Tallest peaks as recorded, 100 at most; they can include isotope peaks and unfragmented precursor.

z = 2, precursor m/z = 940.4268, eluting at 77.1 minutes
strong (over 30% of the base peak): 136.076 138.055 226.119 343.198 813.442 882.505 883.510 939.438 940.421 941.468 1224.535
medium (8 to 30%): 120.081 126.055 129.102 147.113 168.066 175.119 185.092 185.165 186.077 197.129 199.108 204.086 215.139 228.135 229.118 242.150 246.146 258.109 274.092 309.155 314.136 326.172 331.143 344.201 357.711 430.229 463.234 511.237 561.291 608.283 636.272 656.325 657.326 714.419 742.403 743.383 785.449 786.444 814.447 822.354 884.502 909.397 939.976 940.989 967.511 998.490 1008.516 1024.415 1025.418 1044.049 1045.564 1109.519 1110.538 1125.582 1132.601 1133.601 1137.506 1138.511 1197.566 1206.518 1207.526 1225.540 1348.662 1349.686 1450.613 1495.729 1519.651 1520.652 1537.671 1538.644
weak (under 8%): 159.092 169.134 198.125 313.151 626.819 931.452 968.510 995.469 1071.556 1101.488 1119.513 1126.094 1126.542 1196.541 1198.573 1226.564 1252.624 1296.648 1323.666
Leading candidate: TYFSHWSDLSPESPQV
Probability: 99%
PTMs: none | Elemental formula: C86H118N20O28 | Monoisotopic mass: 1878.8424 Da | Share of listed intensity explained: 34% | Backbone bonds with an ion: 9 of 15 | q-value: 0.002 | Neutral mass: 1878.839 Da | Termini: one end was not made by the enzyme | Order not shown by the fragments: T1-H5, P11-E12, Q15-V16
Fragment ions: 120.081 is immonium F, 136.076 is immonium Y, 159.092 is immonium W, 228.135 is y2-H2O+, 229.118 is y2-NH3+, 246.146 is y2+, 313.151 is internal SPQ, 314.136 is internal SPE, 326.172 is y3-NH3+, 343.198 is y3+, 344.201 is y3+ iso1, 430.229 is y4+, 608.283 is a5+, 636.272 is b5+, 656.325 is y6+, 657.326 is y6+ iso1, 822.354 is b6+, 909.397 is b7+, 1024.415 is b8+, 1025.418 is b8+ iso1, 1137.506 is b9+, 1138.511 is b9+ iso1, 1196.541 is a10+, 1206.518 is b10-H2O+, 1207.526 is b10-H2O+ iso1, 1224.535 is b10+, 1225.540 is b10+ iso1, 1226.564 is y11-H2O+, 1450.613 is b12+, 1519.651 is b13-H2O+, 1520.652 is b13-H2O+ iso1, 1537.671 is b13+

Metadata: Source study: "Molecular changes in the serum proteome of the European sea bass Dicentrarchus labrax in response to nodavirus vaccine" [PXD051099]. organism=Dicentrarchus labrax. Experimental condition: material: blood serum. Enzymatic digestion was performed using trypsin. Instrument | Orbitrap Exploris 480.